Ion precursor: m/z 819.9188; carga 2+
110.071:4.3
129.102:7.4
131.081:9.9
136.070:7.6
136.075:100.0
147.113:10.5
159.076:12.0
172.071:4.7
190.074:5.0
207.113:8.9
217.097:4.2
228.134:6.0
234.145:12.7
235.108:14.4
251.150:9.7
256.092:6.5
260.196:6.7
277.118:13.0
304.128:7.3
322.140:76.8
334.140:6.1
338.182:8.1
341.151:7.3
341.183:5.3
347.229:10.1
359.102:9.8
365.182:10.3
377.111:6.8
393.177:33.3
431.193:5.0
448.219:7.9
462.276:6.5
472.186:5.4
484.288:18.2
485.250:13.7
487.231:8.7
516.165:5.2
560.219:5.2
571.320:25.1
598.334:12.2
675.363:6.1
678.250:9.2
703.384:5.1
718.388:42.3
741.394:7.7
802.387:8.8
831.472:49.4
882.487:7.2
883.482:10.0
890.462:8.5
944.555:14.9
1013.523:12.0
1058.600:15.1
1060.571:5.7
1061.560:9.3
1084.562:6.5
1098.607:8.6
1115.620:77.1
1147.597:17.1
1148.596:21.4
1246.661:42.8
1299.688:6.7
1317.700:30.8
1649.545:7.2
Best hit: SAYAMGNIIFSHLSK
Conf.: 0.99
Close rivals: none close
Modifications: none | Molecular formula: C74H115N19O21S | Precursor mass error: -0.3 ppm | Matched intensity: 71% | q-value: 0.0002 | Neutral mass: 1637.823 Da | Peptide ends: one end was not made by the enzyme
What each peak is: imm H at 110.07; y1-H2O at 129.10; a2 at 131.08; imm Y at 136.08; y1 at 147.11; b2 at 159.08; int. GN at 172.07; int. AY-CO at 207.11; int. NI at 228.13; y2 at 234.15; int. AY at 235.11; int. HL at 251.15; b3-H2O at 304.13; b3 at 322.14; int. SHL at 338.18; y3 at 347.23; a4 at 365.18; b4 at 393.18; y4 at 484.29; int. IFSH at 485.25; y5 at 571.32; b7-NH3 at 678.25; y6 at 718.39; y7 at 831.47; y8 at 944.56; y9 at 1058.60; y10 at 1115.62; y11 at 1246.66; y12-H2O at 1299.69; y12 at 1317.70

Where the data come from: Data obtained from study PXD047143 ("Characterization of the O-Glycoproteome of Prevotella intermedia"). The origin of the sample is Prevotella intermedia ATCC 25611 = DSM 20706. Proteins were digested with trypsin. Instrument for these spectra: Orbitrap Fusion Lumos.